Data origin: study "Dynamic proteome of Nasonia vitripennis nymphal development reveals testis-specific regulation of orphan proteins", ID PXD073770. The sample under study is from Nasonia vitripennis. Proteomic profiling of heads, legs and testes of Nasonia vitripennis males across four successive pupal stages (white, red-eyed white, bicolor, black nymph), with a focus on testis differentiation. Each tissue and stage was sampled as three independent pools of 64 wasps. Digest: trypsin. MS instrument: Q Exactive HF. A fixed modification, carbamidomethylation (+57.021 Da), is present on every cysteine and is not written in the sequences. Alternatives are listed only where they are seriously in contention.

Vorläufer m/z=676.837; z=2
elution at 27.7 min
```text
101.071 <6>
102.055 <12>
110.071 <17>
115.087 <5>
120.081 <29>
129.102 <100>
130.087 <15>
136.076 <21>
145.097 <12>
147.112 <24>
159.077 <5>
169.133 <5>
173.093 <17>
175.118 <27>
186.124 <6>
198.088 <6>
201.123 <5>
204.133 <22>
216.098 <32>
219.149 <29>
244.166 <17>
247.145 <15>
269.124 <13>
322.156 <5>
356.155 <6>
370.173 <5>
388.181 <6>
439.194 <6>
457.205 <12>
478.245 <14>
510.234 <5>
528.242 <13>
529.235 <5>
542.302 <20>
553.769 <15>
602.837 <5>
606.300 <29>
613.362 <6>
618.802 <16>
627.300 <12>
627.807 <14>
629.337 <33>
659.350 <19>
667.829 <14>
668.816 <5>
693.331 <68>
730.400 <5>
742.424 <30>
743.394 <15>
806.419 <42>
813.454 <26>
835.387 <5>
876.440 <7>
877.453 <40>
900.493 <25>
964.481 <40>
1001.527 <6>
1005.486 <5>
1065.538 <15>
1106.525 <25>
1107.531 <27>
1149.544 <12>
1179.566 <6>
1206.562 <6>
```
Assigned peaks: 147.112 (y1), 204.133 (y2), 876.440 (y8), 1005.486 (y9), 1106.525 (y10), 553.769 (y10(2+)), 627.300 (y11(2+)), 247.145 (b2), 1149.544 (b10), 1206.562 (b11), 129.102 (y1-H2O), 130.087 (y1-NH3), 186.124 (y2-H2O), 219.149 (a2), 667.829 (precursor-H2O(2+)), 102.055 (immonium E), 120.081 (immonium F), 627.807 (y11(2+) isotope), 1107.531 (y10 isotope)
Best match: VFTEGCRDALGK [0.90]
Mods: only the fixed ones; Formula: C57H93N17O19S; Calculated mass: 1351.6554 Da; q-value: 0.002; Protein's organism: Nasonia vitripennis; Measured neutral mass: 1351.659 Da; Order taken from the database: G5-L10
Probable second peptide in the scan: ATNTSALSGAGVM[Oxidation]R (2+, m/z 676.34): 173.093 (b2), 175.118 (y1), 322.156 (y2), 388.181 (b4), 478.245 (y4), 806.419 (y8), 877.453 (y9), 1065.538 (y11)